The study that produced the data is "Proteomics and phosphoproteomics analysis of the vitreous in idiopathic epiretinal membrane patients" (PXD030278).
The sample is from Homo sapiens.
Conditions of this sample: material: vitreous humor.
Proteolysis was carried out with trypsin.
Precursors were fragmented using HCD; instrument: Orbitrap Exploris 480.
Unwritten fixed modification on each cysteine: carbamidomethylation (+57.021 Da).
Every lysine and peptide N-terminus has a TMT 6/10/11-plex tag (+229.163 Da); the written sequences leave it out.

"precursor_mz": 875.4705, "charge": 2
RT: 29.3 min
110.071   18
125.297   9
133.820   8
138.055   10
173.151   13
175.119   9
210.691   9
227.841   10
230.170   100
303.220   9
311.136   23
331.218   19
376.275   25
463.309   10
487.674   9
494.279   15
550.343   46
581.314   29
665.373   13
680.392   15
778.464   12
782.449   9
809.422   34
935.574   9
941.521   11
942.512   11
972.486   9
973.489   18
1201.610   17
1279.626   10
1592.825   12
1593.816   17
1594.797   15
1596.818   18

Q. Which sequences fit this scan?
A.
  TYSVEYLDSSK [firm, 99%]

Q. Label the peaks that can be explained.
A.
230.17 → whole tag
303.22 → a1
331.22 → b1
376.28 → y1
463.31 → y2
494.28 → b2
550.34 → y3
581.31 → b3
665.37 → y4
680.39 → b4
778.46 → y5
809.42 → b5
941.52 → y6
972.49 → b6